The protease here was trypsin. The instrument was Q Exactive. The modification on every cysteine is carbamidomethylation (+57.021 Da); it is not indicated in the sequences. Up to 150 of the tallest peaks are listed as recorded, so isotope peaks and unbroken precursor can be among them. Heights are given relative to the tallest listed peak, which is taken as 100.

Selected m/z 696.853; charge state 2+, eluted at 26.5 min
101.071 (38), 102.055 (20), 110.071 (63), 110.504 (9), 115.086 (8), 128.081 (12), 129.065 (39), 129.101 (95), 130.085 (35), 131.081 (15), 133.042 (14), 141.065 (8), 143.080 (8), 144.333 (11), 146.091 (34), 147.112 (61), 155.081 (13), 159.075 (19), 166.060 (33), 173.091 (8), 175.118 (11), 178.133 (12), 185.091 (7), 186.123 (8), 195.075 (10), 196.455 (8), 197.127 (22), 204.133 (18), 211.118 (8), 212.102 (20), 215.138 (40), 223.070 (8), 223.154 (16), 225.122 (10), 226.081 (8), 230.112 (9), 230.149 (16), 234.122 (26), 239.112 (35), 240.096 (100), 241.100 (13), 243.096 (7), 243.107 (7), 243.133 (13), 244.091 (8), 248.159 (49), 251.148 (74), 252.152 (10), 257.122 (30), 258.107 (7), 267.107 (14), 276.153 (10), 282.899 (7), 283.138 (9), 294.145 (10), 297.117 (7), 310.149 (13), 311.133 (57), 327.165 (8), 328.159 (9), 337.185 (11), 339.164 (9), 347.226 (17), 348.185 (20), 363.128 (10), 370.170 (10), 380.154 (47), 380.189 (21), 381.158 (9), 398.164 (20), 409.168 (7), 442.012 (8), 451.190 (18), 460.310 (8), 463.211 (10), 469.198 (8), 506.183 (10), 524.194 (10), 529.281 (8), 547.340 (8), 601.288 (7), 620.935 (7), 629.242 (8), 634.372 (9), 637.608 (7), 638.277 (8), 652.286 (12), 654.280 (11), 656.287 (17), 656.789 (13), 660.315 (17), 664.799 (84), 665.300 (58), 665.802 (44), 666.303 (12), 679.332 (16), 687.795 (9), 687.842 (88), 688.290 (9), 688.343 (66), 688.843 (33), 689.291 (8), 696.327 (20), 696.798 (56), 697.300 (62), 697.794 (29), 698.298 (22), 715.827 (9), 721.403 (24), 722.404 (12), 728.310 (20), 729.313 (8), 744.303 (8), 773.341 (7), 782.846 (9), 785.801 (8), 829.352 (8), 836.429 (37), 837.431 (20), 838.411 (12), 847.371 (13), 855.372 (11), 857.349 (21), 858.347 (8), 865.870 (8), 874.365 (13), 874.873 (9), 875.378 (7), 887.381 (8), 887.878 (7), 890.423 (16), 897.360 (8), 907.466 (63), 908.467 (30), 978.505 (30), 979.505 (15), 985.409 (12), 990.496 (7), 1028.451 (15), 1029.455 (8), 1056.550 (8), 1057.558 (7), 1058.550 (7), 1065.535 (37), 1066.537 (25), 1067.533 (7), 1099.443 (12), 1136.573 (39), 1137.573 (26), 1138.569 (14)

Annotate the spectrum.
147.11	y1
248.16	y2
347.23	y3
460.31	y4
547.34	y5
634.37	y6
721.40	y7
836.43	y8
907.47	y9
978.51	y10
1065.54	y11
1136.57	y12
257.12	b2
328.16	b3
129.10	y1-H2O
130.09	y1-NH3
230.15	y2-H2O
239.11	b2-H2O
240.10	b2-NH3
310.15	b3-H2O
311.13	b3-NH3
398.16	b4-NH3
469.20	b5-NH3
654.28	b7-H2O
1028.45	b11-H2O
101.07	a1
687.84	prec-H2O 2+
212.10	ASA-H2O internal
230.11	ASA internal
258.11	AAD internal
241.10	b2-NH3 13C
688.34	prec-H2O 2+ 13C
688.84	prec-H2O 2+ 13C2
722.40	y7 13C
837.43	y8 13C
908.47	y9 13C
979.51	y10 13C
1029.46	b11-H2O 13C
1066.54	y11 13C
1067.53	y11 13C2
1137.57	y12 13C
1138.57	y12 13C2

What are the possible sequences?
QQASAADSSSLVTK
Assignment confidence: 99%
Other contenders: -

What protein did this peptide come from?
Mitotic spindle assembly checkpoint protein MAD1 (MAD1L1, A0A671TQT7), residues 481 to 494.

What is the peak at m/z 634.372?
m/z 634.372 is assigned as y6, that is, the last 6 residues (SSLVTK), charge 1+.

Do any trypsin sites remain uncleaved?
No missed sites.

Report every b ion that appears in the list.
b2 and b3.